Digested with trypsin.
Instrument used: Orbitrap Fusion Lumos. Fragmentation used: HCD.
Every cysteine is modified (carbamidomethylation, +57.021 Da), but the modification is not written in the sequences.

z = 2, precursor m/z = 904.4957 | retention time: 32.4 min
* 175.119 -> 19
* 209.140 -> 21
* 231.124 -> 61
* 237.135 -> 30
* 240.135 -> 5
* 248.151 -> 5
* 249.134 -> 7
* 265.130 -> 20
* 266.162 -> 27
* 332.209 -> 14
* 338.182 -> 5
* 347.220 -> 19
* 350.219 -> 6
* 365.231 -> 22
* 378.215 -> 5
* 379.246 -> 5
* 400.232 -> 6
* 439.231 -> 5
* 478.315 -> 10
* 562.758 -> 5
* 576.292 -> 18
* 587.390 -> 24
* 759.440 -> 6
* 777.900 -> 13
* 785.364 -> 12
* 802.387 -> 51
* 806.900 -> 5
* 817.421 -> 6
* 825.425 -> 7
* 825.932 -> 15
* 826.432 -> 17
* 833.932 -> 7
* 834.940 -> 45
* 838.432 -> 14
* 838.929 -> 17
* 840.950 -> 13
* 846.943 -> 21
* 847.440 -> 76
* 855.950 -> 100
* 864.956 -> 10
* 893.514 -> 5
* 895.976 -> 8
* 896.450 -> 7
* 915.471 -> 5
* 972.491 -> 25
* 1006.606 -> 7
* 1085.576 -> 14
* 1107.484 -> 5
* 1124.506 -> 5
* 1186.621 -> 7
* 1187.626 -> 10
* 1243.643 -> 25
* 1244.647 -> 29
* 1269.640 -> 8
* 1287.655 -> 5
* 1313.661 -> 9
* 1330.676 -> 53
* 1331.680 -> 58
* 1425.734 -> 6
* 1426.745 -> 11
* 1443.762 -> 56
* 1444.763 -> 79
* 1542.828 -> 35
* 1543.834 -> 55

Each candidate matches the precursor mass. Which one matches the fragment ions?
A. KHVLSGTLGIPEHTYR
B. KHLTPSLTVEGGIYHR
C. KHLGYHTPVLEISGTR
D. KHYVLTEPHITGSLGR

Option: A; peptide: KHVLSGTLGIPEHTYR. Series b and y, matched ions: 18 for A, 4 for B, 4 for C and 3 for D.

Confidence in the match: 0.99
Peak identities: 175.119 is y1 +R | 338.182 is y2 +Y | 439.231 is y3 +T | 576.292 is y4 +H | 802.387 is y6 +PE | 915.471 is y7 +I | 972.491 is y8 +G | 1085.576 is y9 +L | 1186.621 is y10 +T | 1243.643 is y11 +G | 1330.676 is y12 +S | 1443.762 is y13 +L | 1542.828 is y14 +V | 266.162 is b2 +KH | 365.231 is b3 +V | 478.315 is b4 +L | 893.514 is b9 | 1006.606 is b10 +I | 785.364 is y6-NH3 | 1313.661 is y12-NH3 | 1426.745 is y13-NH3 | 248.151 is b2-H2O | 249.134 is b2-NH3 | 347.220 is b3-H2O | 895.976 is precursor-NH3++ | 350.219 is internal HVL | 1187.626 is y10 13C | 1244.647 is y11 13C | 1331.680 is y12 13C | 1444.763 is y13 13C | 1543.834 is y14 13C